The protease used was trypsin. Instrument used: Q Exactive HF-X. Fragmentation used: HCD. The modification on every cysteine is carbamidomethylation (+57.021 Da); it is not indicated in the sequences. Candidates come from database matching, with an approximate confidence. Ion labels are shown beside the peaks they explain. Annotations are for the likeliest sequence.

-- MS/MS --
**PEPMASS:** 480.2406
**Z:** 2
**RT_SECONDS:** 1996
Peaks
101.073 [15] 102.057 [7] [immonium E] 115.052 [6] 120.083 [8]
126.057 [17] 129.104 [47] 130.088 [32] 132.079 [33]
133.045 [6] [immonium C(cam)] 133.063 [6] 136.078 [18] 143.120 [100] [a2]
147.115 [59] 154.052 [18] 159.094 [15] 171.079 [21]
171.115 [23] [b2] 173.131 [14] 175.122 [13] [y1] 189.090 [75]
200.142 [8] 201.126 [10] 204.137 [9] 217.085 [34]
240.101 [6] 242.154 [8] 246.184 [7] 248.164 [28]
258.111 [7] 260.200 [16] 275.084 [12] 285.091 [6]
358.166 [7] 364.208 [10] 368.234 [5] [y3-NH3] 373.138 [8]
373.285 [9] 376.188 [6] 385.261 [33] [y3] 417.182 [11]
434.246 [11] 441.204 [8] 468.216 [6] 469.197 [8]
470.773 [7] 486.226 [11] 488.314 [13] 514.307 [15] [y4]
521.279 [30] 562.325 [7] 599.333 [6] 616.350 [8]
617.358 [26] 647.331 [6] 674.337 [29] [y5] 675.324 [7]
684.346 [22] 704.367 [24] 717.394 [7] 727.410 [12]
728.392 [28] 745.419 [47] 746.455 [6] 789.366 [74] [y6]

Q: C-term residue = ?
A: R, that is, arginine.

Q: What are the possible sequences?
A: GIDCEPIR - high, 99%

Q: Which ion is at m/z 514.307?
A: At m/z 514.307 the ion is y4, which denotes the last 4 residues (EPIR), charge 1+.

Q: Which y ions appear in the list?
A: y1, y3, y4, y5 and y6.

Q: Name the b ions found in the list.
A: b2.